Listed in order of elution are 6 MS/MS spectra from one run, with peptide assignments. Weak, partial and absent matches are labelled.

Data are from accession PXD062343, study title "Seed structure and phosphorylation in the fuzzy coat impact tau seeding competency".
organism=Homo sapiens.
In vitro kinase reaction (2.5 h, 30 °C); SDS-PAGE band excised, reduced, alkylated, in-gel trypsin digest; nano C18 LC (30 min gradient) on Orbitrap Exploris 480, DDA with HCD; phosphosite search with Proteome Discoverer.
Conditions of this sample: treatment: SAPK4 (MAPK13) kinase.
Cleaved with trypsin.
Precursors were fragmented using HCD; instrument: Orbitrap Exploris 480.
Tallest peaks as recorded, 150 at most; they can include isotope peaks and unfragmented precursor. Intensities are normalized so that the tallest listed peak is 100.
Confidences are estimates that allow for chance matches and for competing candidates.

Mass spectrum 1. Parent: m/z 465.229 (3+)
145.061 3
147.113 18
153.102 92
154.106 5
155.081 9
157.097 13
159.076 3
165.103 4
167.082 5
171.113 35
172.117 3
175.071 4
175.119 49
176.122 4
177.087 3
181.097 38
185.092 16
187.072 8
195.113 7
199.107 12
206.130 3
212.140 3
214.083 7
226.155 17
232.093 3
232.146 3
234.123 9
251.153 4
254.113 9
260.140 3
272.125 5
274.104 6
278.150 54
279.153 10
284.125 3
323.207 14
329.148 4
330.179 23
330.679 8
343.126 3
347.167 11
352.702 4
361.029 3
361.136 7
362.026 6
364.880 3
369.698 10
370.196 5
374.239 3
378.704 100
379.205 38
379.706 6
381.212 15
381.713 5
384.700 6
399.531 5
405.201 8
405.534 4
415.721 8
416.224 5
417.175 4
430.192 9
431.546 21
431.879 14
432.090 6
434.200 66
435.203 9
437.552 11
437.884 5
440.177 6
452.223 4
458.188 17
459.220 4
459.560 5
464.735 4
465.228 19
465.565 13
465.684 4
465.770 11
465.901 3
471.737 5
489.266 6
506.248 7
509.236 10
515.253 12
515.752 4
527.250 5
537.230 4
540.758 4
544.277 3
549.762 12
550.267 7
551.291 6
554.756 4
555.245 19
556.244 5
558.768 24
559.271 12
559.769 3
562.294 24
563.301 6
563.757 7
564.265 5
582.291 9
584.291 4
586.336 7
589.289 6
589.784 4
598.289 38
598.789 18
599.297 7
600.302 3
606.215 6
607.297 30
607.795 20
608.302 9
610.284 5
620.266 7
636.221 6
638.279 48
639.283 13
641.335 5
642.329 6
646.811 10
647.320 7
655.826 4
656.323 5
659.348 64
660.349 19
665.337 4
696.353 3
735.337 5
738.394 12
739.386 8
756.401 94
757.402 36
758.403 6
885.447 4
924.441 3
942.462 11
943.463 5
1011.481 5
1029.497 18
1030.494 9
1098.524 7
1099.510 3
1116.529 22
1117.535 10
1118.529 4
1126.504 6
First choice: T[Dehydrated]PPSSGEPPKSGDR (prob. 45%); else TPPS[Dehydrated]SGEPPKSGDR (prob. 35%)
The doubt is over which residue is modified.
Annotated peaks (best match):
378.70 y(7)++
756.40 y(7)
153.10 a(2)
434.20 y(4)
659.35 y(6)
278.15 b(3)
175.12 y(1)
638.28 b(7)
598.29 y(12)-H2O++
379.21 y(7)++ M+1
181.10 b(2)
757.40 y(7) M+1
607.30 y(12)++
562.29 y(5)
558.77 y(11)++
330.18 y(6)++
1116.53 y(11)
607.80 y(12)++ M+1
465.23 precursor+++
660.35 y(6) M+1
555.25 int. PPSSGE
598.79 y(12)-H2O++ M+1
1029.50 y(10)
458.19 int. PSSGE
226.16 int. PK
185.09 int. PS
323.21 int. PPK
639.28 b(7) M+1
157.10 int. PS-CO
465.57 precursor+++ M+1
559.27 y(11)++ M+1
515.25 y(10)++
738.39 y(7)-H2O
549.76 y(11)-H2O++
942.46 y(9)
347.17 y(3)
437.55 y(13)+++
369.70 y(7)-H2O++
1117.54 y(11) M+1
646.81 y(13)-H2O++
509.24 b(6)
279.15 b(3) M+1
435.20 y(4) M+1
254.11 int. PSS-H2O
1030.49 y(10) M+1
608.30 y(12)++ M+2
582.29 int. PPKSGD
405.20 y(12)+++
187.07 int. GE
330.68 y(6)++ M+1
550.27 y(11)-H2O++ M+1
195.11 int. PP
620.27 b(7)-H2O
214.08 int. SSG-H2O
361.14 int. SSGE
506.25 y(10)-H2O++
1098.52 y(11)-H2O
758.40 y(7) M+2
379.71 y(7)++ M+2
563.30 y(5) M+1
274.10 int. SGE
656.32 y(13)++ M+1
154.11 a(2) M+1
610.28 b(13)++
272.13 int. PSS
370.20 y(7)-H2O++ M+1
943.46 y(9) M+1
167.08 int. PS-H2O
556.24 int. PPSSGE M+1
641.34 y(6)-H2O
471.74 y(9)++
437.88 y(13)+++ M+1
1011.48 y(10)-H2O
735.34 b(8)
175.07 int. SS
515.75 y(10)++ M+1
885.45 y(8)
655.83 y(13)++
417.18 y(4)-NH3
176.12 y(1) M+1
329.15 int. PSSG
1118.53 y(11) M+2
405.53 y(12)+++ M+1
145.06 int. SG
232.09 int. SSG
465.90 precursor+++ M+2
284.13 int. GEP
1099.51 y(11)-NH3
159.08 int. GE-CO
260.14 b(3)-H2O
559.77 y(11)++ M+2

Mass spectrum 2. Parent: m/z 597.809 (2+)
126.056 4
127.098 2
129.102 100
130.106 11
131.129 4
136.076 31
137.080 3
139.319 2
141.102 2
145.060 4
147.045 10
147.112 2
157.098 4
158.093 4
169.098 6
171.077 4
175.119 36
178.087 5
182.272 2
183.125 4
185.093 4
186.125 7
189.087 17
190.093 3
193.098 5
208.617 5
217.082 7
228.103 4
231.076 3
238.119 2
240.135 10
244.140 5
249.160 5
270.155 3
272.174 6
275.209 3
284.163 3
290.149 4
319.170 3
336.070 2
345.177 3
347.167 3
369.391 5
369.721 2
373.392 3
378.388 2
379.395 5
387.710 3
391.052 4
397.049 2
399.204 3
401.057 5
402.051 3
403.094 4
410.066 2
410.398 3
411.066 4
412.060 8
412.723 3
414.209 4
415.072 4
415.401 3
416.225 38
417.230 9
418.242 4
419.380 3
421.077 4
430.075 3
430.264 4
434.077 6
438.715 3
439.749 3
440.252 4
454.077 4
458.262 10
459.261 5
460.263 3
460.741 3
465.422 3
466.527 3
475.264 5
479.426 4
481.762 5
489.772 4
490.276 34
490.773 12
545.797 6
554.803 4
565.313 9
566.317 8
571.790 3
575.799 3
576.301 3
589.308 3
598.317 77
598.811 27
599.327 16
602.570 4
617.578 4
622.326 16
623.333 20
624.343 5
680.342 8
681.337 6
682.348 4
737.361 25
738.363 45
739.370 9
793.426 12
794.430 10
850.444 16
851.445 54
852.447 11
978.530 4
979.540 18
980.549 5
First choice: SEKLDFKD[Carbamidomethyl]R (prob. 45%); else SEKLDFK[Carbamidomethyl]DR (prob. 15%); else SEKLD[Carbamidomethyl]FKDR (prob. 10%)
The doubt is over which residue is modified.
Annotated peaks (best match):
175.12 y(1)
737.36 y(5)
189.09 a(2)
850.44 y(6)
622.33 y(4)
458.26 b(4)
217.08 b(2)
459.26 b(4) M+1
475.26 y(3)
440.25 b(4)-H2O
489.77 y(7)++
158.09 y(1)-NH3
978.53 y(7)
430.26 a(4)
460.26 b(4) M+2
347.17 y(2)
345.18 b(3)
190.09 a(2) M+1

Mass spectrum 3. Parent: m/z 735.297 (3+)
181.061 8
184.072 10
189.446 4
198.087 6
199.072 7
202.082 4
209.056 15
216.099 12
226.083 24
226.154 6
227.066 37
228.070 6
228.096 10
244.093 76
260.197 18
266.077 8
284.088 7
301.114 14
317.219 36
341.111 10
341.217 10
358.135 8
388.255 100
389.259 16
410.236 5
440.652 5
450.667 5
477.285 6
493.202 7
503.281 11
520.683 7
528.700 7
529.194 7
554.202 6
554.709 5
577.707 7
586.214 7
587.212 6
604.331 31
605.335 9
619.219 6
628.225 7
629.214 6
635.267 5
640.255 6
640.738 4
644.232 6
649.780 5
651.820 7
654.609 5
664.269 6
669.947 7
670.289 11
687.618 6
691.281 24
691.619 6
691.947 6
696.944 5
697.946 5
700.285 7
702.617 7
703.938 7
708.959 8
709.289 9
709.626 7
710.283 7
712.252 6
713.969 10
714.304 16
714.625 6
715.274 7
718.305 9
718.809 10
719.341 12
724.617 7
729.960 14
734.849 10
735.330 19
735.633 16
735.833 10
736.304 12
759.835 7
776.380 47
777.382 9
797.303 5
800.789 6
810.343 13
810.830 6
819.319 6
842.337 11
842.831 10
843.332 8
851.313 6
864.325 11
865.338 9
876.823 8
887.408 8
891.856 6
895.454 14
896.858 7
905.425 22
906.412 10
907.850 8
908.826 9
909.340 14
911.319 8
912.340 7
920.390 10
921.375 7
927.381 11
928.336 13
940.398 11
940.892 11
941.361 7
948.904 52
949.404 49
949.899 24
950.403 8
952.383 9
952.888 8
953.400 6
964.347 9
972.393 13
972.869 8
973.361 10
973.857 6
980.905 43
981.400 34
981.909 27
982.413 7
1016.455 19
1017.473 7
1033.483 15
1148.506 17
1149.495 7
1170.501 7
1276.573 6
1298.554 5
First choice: DQGGYTM[Oxidation]HQDQEGDTDAGLK and a sodium ion in place of a proton (+21.982 Da), position not fixed by the fragments (prob. 90%)
Annotated peaks:
388.26 y(4)
244.09 b(2)
948.90 y(18)-CH4SO++
949.40 y(18)-CH4SO++ M+1
776.38 y(8)
980.91 y(18)++
227.07 b(2)-NH3
317.22 y(3)
981.40 y(18)++ M+1
604.33 y(6)
981.91 y(18)++ M+2
949.90 y(18)-CH4SO++ M+2
226.08 b(2)-H2O
905.43 y(9)
1016.46 y(10)-NH3
260.20 y(2)
389.26 y(4) M+1
714.30 precursor-CH4SO+++ M+1
1033.48 y(10)
301.11 b(3)
972.39 y(18)-NH3++
216.10 a(2)
503.28 y(5)
842.34 y(15)++
341.11 b(4)-NH3
920.39 y(17)-CH4SO++
713.97 precursor-CH4SO+++
718.81 y(13)++ M+1
777.38 y(8) M+1
952.38 y(17)++
605.34 y(6) M+1
718.31 y(13)++
908.83 b(16)++
964.35 b(18)-NH3++
950.40 y(18)-CH4SO++ M+3
358.14 b(4)
887.41 y(9)-H2O
952.89 y(17)++ M+1
266.08 int. QD[Cation:Na]
972.87 b(18)++
284.09 b(3)-NH3
586.21 b(10)++
982.41 y(18)++ M+3
1170.50 y(11)
851.31 b(15)++
228.07 b(2)-NH3 M+1
800.79 b(14)++
649.78 y(12)++
1298.55 y(12)
635.27 y(17)+++

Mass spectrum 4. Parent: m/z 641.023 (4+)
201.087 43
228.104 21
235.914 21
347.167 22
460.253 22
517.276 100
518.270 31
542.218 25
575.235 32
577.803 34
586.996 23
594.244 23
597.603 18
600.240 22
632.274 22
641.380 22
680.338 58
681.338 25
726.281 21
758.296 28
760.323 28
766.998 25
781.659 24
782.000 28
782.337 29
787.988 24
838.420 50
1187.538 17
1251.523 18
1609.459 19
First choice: AEPRQEFEVM[Oxidation]EDHAGTYGLGDR + a calcium ion in place of two protons (+37.947 Da) (site open) (prob. 35%)
Annotated peaks:
517.28 y(5)
680.34 y(6)
838.42 y(8)
201.09 b(2)
575.24 b(14)+++
758.30 b(12)++
681.34 y(6) M+1
594.24 b(15)+++
600.24 y(11)++
460.25 y(4)
347.17 y(3)

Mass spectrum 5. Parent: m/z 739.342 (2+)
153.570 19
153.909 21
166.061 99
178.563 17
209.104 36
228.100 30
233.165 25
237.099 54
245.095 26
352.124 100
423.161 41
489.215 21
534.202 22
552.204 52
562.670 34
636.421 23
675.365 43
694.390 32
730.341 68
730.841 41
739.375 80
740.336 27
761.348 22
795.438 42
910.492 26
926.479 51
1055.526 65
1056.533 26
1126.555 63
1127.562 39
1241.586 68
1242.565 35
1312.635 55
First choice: [Formyl]-HADAEMTGYVVTR (prob. 90%)
Annotated peaks:
352.12 b(3)
166.06 b(1)
730.34 precursor-H2O++
1241.59 y(11)
1055.53 y(9)
1126.56 y(10)
1312.64 y(12)
237.10 b(2)
552.20 b(5)
926.48 y(8)
795.44 y(7)
423.16 b(4)
730.84 precursor-H2O++ M+1
1127.56 y(10) M+1
209.10 a(2)
694.39 y(6)
1056.53 y(9) M+1
534.20 b(5)-H2O

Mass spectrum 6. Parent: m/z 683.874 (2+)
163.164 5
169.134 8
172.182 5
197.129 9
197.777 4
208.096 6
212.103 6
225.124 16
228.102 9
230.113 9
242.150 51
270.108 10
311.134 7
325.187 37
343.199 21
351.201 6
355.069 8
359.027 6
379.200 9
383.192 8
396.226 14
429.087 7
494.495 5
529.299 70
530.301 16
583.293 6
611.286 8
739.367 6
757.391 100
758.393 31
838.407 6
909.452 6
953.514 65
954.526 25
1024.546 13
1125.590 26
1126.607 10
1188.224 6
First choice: LQTAPVPMPD[Carbamidomethyl]LK (prob. 35%)
Annotated peaks:
757.39 y(6)
529.30 y(4)
953.51 y(8)
242.15 b(2)
325.19 b(3)-H2O
758.39 y(6) M+1
1125.59 y(10)
343.20 b(3)
530.30 y(4) M+1
225.12 b(2)-NH3
396.23 b(4)-H2O
1024.55 y(9)
270.11 int. PD[Carbamidomethyl]
379.20 y(6)++
230.11 int. QT
197.13 int. PV
383.19 int. PD[Carbamidomethyl]L
169.13 int. PV-CO
611.29 int. PMPD[Carbamidomethyl]L
212.10 int. QT-H2O